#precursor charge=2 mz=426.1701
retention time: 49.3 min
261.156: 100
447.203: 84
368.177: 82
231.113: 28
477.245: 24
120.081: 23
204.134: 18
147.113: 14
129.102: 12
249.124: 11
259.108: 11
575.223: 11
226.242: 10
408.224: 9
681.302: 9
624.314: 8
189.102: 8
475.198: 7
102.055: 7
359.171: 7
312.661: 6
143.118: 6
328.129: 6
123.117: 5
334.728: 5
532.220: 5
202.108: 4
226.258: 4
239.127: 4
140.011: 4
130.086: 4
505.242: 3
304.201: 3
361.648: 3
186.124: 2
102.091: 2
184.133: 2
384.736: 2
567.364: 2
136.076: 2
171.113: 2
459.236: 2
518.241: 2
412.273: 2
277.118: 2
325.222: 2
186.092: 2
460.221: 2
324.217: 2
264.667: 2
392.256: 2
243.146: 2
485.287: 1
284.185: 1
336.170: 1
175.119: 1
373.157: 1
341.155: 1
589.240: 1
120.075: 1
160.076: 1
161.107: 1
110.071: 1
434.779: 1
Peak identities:
261.156 y3
477.245 y5-H3PO4
120.081 immonium F
204.134 y2
147.113 y1
129.102 y1-H2O
249.124 a2
259.108 b2-H2O
575.223 y5
408.224 y4
624.314 y6-H3PO4
102.055 a1
312.661 y6-H3PO4++
239.127 y5-H3PO4++
130.086 y1-NH3
361.648 y6++
186.124 y2-H2O
277.118 b2
243.146 y3-H2O
Leading candidate: EFS(ph)FGGK (prob. 99%)
Mods: phosphorylation on S3
Elemental formula: C36H51N8O14P
Calculated monoisotopic mass: 850.3262 Da
Error: -0.7 ppm
Matched intensity: 46%
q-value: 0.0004

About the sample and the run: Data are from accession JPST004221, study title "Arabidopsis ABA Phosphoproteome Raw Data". This sample is of Arabidopsis thaliana origin. Conditions of this sample: strain: Col-0; genotype: wild type; material: shoot; treatment: abscisic acid (ABA); dose: 50 µM; time: 90 min; extract: phosphopeptide enrichment (HAMMOC). For digestion, trypsin was used. Fragmentation by HCD; spectra measured on Q Exactive.